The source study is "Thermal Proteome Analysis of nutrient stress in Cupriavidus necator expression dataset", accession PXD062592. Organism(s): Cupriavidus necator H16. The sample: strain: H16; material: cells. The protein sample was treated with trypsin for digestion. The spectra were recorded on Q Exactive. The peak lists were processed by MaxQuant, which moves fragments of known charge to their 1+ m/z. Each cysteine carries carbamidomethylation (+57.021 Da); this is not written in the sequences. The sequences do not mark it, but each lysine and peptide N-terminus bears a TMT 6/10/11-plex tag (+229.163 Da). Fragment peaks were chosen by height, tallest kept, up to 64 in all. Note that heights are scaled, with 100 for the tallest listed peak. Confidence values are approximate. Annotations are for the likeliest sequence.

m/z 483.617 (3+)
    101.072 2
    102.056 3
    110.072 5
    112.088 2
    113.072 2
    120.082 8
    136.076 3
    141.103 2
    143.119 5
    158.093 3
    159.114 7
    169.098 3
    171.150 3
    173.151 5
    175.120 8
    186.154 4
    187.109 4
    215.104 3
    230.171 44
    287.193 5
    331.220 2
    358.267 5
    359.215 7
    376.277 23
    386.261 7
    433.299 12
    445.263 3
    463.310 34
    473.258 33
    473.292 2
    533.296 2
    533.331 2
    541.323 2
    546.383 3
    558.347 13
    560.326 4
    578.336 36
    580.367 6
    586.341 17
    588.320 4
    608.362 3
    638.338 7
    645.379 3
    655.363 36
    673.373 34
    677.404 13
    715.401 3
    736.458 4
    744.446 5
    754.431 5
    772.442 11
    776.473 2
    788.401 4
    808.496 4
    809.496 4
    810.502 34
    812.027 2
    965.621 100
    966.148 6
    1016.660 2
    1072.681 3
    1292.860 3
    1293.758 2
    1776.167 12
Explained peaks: immonium E at 102.06, int. SV-CO at 159.11, int. SV-H2O at 169.10, int. SV at 187.11, int. VD at 215.10, intact tag at 230.17, a1 at 331.22, y1-H2O at 358.27, b1 at 359.22, y1 at 376.28, a2 at 445.26, y2 at 463.31, b2 at 473.26, a3 at 558.35, y3-H2O at 560.33, y3 at 578.34, b3 at 586.34, a4 at 645.38, b4-H2O at 655.36, b4 at 673.37, y4 at 677.40, a5 at 744.45, b5-H2O at 754.43, b5 at 772.44, y5 at 776.47
What it could be:
  ENISVVDSK: confident, 99%
Formula: C57[13C]8H111N13[15N]2O21; Calculated monoisotopic mass: 1447.8288 Da; Share of listed intensity explained: 55%; Bond coverage: 8 of 8; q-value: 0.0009; Source protein: Malic enzyme (NADP) (maeB, Q0KCX7); Species: Cupriavidus necator; Stretches of unproven order: none